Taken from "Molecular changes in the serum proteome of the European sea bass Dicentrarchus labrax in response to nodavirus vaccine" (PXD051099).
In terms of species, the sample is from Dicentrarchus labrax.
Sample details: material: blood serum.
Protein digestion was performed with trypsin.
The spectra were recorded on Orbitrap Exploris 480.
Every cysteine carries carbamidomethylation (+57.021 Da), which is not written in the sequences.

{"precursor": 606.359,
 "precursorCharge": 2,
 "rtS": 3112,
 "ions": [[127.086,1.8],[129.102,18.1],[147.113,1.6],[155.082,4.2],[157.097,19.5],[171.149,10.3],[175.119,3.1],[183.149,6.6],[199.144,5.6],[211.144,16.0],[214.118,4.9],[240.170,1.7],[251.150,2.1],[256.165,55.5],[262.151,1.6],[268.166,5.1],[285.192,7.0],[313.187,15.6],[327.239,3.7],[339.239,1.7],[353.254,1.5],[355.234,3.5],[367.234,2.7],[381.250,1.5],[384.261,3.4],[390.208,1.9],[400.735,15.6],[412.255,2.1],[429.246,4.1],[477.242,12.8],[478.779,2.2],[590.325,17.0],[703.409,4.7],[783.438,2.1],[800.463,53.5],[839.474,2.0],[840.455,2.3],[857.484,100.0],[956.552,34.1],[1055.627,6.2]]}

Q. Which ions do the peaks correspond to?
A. [(175.119, "y1 +R"), (262.151, "y2 +S"), (390.208, "y3 +Q"), (477.242, "y4 +S"), (590.325, "y5 +L"), (703.409, "y6 +I"), (800.463, "y7 +P"), (400.735, "y7++"), (857.484, "y8 +G"), (429.246, "y8++"), (956.552, "y9 +V"), (478.779, "y9++"), (1055.627, "y10 +V"), (157.097, "b2 +GV"), (256.165, "b3 +V"), (355.234, "b4 +V"), (412.255, "b5 +G"), (783.438, "y7-NH3"), (839.474, "y8-H2O"), (840.455, "y8-NH3"), (129.102, "a2"), (327.239, "a4"), (384.261, "a5"), (127.086, "internal GP-CO"), (155.082, "internal GP"), (171.149, "internal VV-CO"), (183.149, "internal PI-CO"), (199.144, "internal VV"), (211.144, "internal PI"), (268.166, "internal GPI"), (367.234, "internal VGPI"), (381.250, "internal GPIL")]

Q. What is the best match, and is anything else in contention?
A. GVVVGPILSQSR - high

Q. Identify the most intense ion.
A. The signal at m/z 857.484 corresponds to y8, namely the last 8 residues (GPILSQSR), charge 1+.

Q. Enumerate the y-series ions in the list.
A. y1, y2, y3, y4, y5, y6, y7, y8, y9 and y10.

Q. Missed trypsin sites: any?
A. There are none.

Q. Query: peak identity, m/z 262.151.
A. m/z 262.151 is y2: the last 2 residues (SR), charge 1+.